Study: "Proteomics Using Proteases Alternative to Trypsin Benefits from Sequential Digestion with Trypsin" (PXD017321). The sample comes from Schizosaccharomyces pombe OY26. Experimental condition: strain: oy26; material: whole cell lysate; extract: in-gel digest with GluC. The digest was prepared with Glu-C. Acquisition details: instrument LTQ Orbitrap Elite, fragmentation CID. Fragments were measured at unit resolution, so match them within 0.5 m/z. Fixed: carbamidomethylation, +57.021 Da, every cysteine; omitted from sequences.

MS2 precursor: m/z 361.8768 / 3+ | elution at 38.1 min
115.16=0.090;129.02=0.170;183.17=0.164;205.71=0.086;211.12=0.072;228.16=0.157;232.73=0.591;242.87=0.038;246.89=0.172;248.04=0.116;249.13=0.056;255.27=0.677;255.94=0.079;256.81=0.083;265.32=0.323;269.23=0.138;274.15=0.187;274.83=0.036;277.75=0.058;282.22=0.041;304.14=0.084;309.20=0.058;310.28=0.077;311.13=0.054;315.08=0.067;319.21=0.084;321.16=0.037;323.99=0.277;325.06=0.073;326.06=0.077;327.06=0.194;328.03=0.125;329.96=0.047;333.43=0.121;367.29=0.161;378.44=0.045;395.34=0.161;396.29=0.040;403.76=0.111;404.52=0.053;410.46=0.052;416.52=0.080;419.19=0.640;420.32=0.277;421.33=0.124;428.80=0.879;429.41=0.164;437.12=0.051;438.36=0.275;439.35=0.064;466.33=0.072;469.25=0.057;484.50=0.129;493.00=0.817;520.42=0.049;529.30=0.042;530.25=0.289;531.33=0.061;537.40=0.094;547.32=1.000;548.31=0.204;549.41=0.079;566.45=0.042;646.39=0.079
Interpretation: VKPIVQDRE (0.99)
Mods: none | Elemental formula: C47H82N14O15 | Monoisotopic mass: 1082.6084 Da | Mass error: +0.1 ppm | Matched intensity: 49% | Backbone bonds with an ion: 6 of 8 | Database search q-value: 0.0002 | From protein: Probable pyruvate dehydrogenase protein X component, mitochondrial (SPCC1259.09c, O94709) | Protein positions: 140-148 | Precursor neutral mass: 1082.609 Da | Order taken from the database: P3-I4, R8-E9
Identified fragments:
m/z 228.16: b2+
m/z 265.32: y4-H2O++
m/z 269.23: b5++
m/z 274.15: y4++
m/z 304.14: y2+
m/z 323.99: y5++
m/z 333.43: b6++
m/z 419.19: y3+
m/z 428.80: y7++
m/z 438.36: b4+
m/z 439.35: b4+ iso1
m/z 493.00: y8++
m/z 537.40: b5+
m/z 547.32: y4+
m/z 548.31: y4+ iso1
m/z 646.39: y5+